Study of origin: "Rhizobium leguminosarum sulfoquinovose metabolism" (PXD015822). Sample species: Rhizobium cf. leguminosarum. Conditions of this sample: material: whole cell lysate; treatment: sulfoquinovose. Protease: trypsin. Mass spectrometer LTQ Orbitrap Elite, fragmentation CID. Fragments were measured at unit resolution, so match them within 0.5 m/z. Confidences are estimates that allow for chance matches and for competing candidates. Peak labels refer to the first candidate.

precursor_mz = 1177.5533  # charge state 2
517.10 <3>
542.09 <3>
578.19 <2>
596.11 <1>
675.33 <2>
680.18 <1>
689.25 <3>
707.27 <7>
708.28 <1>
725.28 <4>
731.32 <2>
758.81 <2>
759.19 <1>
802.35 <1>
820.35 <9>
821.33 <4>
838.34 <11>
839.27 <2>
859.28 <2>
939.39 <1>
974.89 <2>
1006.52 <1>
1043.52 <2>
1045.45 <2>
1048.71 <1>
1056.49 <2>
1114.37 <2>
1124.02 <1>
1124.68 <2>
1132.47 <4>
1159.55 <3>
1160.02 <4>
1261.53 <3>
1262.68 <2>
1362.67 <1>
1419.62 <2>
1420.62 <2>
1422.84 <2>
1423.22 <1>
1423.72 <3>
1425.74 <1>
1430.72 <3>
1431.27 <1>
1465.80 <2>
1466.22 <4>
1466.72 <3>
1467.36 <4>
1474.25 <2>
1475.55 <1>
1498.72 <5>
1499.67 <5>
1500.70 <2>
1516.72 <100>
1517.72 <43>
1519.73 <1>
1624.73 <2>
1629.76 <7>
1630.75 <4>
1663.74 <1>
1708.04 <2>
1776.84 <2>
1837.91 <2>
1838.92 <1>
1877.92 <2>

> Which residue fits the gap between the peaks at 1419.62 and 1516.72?
They sit 97.10 apart, and that matches proline (P) (residue mass 97.05).

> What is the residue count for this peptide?
Its length is 20 residues.

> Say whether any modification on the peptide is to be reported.
No reportable modification.

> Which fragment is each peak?
517.10 (y4+) | 707.27 (b6-H2O+) | 708.28 (b6-H2O+ M+1) | 725.28 (b6+) | 731.32 (y6+) | 820.35 (b7-H2O+) | 838.34 (b7+) | 839.27 (b7+ M+1) | 1045.45 (y8+) | 1132.47 (y9+) | 1261.53 (y10+) | 1262.68 (y10+ M+1) | 1419.62 (y12+) | 1420.62 (y12+ M+1) | 1498.72 (y13-H2O+) | 1499.67 (y13-NH3+) | 1500.70 (y13-NH3+ M+1) | 1516.72 (y13+) | 1517.72 (y13+ M+1) | 1629.76 (y14+) | 1630.75 (y14+ M+1) | 1776.84 (y15+)

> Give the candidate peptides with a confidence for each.
ELYATFIPGTESWQDVNNNR
Confidence: secure, 99%

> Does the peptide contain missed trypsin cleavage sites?
No, none.

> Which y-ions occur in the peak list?
y4, y6, y8, y9, y10, y12, y13, y14 and y15.

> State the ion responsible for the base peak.
The peak at m/z 1516.72 is y13+: the last 13 residues (PGTESWQDVNNNR), charge 1+.

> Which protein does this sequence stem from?
ABC transporter substrate-binding protein (A4A59_14940, A0A154IKU9, Rhizobium leguminosarum), residues 242 to 261 (other genes whose proteins hold it: 20).